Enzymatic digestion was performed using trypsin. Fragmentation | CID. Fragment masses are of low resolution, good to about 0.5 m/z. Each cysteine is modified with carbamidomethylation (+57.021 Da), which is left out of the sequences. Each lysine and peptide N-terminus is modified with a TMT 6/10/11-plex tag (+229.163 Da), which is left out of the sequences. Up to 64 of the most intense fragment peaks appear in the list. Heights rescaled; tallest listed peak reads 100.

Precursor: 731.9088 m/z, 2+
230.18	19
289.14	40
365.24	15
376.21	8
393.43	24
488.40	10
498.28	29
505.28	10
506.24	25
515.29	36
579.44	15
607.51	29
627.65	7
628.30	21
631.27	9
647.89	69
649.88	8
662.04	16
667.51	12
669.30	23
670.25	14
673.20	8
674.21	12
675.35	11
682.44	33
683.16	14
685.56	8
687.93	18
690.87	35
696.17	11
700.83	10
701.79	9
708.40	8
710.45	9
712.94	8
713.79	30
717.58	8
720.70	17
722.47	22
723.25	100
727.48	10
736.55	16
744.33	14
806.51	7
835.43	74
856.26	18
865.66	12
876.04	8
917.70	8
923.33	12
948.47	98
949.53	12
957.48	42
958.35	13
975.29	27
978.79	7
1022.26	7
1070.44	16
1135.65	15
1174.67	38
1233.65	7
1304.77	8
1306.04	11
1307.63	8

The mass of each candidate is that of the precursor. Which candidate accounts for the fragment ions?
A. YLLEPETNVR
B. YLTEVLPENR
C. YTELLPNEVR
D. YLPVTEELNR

Candidate B.

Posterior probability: 99%
Assigned peaks: 289.14 y2 | 515.29 y4 | 628.30 y5 | 727.48 y6 | 856.26 y7 | 957.48 y8 | 1070.44 y9 | 393.43 b1 | 506.24 b2 | 607.51 b3 | 736.55 b4 | 835.43 b5 | 948.47 b6 | 1174.67 b8 | 498.28 y4-17 | 710.45 y6-17 | 488.40 b2-18 | 365.24 a1 | 579.44 a3 | 708.40 a4 | 723.25 prec-18^2 | 949.53 b6 iso1 | 958.35 y8 iso1